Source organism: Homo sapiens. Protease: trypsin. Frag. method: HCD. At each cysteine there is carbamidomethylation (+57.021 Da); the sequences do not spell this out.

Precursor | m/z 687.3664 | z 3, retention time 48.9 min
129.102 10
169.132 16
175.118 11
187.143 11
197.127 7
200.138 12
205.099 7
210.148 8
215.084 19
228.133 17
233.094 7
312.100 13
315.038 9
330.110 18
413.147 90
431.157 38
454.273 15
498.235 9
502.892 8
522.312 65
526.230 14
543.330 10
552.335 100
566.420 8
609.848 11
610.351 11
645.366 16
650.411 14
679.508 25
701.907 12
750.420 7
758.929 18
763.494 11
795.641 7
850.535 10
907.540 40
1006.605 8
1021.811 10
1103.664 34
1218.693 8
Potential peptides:
1. [Gln->pyro-Glu]-QSMTLNLADPVGSLKPHLR (near certain, 99%)
Chemical formula: C90H150N26O27S
Monoisotopic mass: 2059.0884 Da
Intensity explained: 85%
Cleavages seen: 13 of 18
Organism: Homo sapiens
Neutral mass: 2059.077 Da
Order taken from the database: Q1-M3, G12-S13, P16-L18
Ions assigned: 175.118 is y1, 522.312 is y4, 650.411 is y5, 763.494 is y6, 907.540 is y8, 454.273 is y8^2, 1006.605 is y9, 1103.664 is y10, 552.335 is y10^2, 1218.693 is y11, 609.848 is y11^2, 645.366 is y12^2, 701.907 is y13^2, 758.929 is y14^2, 330.110 is b3, 431.157 is b4, 543.330 is y10-H2O^2, 750.420 is y14-NH3^2, 312.100 is b3-H2O, 413.147 is b4-H2O, 526.230 is b5-H2O, 169.132 is int PV-CO, 197.127 is int PV, 200.138 is int LN-CO, 205.099 is int MT-CO, 215.084 is int MT-H2O, 228.133 is int LN, 233.094 is int MT, 610.351 is y11^2 M+1